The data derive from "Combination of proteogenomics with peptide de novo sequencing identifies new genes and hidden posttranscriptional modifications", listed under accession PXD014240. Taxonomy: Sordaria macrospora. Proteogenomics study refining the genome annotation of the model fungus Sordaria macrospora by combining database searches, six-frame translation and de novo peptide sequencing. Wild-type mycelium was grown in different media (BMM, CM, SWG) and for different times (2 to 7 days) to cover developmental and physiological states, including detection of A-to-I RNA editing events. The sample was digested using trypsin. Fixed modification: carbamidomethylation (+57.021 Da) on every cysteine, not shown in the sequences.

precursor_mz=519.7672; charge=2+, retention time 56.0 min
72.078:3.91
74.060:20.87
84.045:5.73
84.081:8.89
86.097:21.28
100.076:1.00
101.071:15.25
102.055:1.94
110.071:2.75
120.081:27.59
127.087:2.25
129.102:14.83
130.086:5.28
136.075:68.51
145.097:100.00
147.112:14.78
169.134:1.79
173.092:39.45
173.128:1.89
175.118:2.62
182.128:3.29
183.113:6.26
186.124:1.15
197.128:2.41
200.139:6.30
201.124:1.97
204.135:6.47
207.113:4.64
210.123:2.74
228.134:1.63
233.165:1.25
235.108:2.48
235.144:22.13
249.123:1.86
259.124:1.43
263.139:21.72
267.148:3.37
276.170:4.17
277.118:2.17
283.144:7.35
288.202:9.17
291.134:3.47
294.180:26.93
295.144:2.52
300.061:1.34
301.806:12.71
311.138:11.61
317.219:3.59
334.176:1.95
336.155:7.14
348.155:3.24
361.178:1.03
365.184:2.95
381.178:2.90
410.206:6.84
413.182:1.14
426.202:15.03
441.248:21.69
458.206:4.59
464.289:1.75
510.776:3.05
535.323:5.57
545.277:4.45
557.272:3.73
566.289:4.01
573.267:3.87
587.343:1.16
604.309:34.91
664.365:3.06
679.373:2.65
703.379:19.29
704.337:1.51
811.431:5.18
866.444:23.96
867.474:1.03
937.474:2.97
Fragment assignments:
145.097,a2
136.075,imm. Y
173.092,b2
604.309,y4
120.081,imm. F
294.180,y2
866.444,y6
235.144,internal YV-CO
263.139,internal YV
441.248,y3
74.060,a1
703.379,y5
426.202,internal YVY
129.102,y1-H2O
147.112,y1
311.138,internal YF
84.081,imm. K-NH3
283.144,internal YF-CO
336.155,b3
410.206,internal VYF
130.086,y1-NH3
207.113,internal AY-CO
458.206,internal YFF
276.170,y2-H2O
573.267,internal YVYF
557.272,internal VYFF
267.148,internal FF-CO
937.474,y7
295.144,internal FF
235.108,internal AY
334.176,internal AYV
Ranked matches:
1. TAYVYFFK | high
Modified residues: none
Elemental formula: C54H71N9O12
Monoisotopic mass: 1037.5222 Da
Mass error: -2.3 ppm
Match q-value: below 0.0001
Source protein: Ubiquitin carboxyl-terminal hydrolase (SMACR_09023, A0A8S8ZXH7)
Organism: Sordaria macrospora
Precursor neutral mass: 1037.520 Da
Probable second peptide in the scan: QVFEAFLGK, 2+, precursor 519.78. Ions: y2 204.135, b2 228.134, y3 317.219, y4 464.289, y5 535.323, y6 664.365, y7 811.431